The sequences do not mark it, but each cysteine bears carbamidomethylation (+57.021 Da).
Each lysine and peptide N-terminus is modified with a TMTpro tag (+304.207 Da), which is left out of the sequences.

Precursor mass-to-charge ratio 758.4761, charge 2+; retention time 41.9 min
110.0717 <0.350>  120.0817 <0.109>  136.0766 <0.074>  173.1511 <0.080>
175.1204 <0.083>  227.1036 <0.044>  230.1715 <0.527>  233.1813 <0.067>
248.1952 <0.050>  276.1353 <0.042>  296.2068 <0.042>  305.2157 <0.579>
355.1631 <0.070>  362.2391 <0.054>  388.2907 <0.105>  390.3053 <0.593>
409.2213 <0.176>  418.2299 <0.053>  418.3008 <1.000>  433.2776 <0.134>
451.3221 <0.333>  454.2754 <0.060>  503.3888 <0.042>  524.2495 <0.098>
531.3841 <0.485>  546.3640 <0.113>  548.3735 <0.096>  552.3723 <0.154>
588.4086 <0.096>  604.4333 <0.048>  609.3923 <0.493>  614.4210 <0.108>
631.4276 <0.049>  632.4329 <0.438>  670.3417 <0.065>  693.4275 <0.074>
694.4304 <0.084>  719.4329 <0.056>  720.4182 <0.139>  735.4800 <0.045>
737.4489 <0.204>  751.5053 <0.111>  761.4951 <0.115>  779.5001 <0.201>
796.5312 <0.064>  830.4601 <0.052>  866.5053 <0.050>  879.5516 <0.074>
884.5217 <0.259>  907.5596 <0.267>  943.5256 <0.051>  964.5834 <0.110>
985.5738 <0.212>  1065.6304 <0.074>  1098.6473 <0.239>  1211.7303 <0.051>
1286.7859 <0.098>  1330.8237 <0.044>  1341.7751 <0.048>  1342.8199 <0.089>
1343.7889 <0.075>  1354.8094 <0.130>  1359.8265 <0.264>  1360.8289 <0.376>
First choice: ILTFQGTK (firm)
PTMs: only the fixed ones
Monoisotopic mass: 1514.9318 Da
Precursor error: +3.9 ppm
Share of listed intensity explained: 61%
Cleavages seen: 7 of 7
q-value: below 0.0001
Precursor neutral mass: 1514.938 Da
Matched peaks:
120.08,imm(F)
276.14,int FQ
305.22,whole tag
390.31,a1
418.30,b1
451.32,y1
503.39,a2
531.38,b2
552.37,y2
604.43,a3
609.39,y3
614.42,b3-H2O
632.43,b3
719.43,y4-H2O
720.42,y4-NH3
737.45,y4
751.51,a4
761.50,b4-H2O
779.50,b4
866.51,y5-H2O
884.52,y5
907.56,b5
964.58,b6
985.57,y6
1065.63,b7
1098.65,y7

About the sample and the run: The sample comes from Mus musculus. Recorded for this sample: material: medial prefrontal cortex. Protein digestion was performed with trypsin. What were the spectra measured on? Orbitrap Fusion Lumos.